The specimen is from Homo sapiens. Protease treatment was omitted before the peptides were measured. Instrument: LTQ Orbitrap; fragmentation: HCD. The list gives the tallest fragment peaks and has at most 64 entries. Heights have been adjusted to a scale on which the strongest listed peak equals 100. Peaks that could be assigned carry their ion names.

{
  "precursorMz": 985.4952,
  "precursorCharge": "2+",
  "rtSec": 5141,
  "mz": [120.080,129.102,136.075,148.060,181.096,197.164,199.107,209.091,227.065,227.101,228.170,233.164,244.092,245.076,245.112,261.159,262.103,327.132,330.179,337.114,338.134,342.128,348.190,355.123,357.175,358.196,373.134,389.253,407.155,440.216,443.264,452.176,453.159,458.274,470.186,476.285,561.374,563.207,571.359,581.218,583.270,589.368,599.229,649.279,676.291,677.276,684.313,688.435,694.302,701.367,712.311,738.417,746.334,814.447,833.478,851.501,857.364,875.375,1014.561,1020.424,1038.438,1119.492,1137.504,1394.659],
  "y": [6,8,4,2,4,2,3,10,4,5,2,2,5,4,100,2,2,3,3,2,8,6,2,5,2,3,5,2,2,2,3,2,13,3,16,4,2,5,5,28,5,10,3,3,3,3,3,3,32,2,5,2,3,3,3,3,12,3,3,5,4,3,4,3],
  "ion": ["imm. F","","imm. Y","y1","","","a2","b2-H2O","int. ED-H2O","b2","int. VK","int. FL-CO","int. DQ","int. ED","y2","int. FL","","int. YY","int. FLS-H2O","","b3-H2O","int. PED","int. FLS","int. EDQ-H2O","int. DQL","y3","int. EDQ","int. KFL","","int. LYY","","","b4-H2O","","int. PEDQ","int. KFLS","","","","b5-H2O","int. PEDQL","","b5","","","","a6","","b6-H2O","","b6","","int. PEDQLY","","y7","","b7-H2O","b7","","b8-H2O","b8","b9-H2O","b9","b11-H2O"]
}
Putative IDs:
- EPEDQLYYVKFLSLPE	99%
Mods: none
Elemental formula: C93H136N18O29
Monoisotopic mass: 1968.9721 Da
Error: +1.9 ppm
Matched intensity: 82%
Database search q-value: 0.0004
Protein: Probable serine carboxypeptidase CPVL (CPVL, Q9H3G5)
Residues whose order the peaks leave open: E1-P2, E3-Q5, K10-S13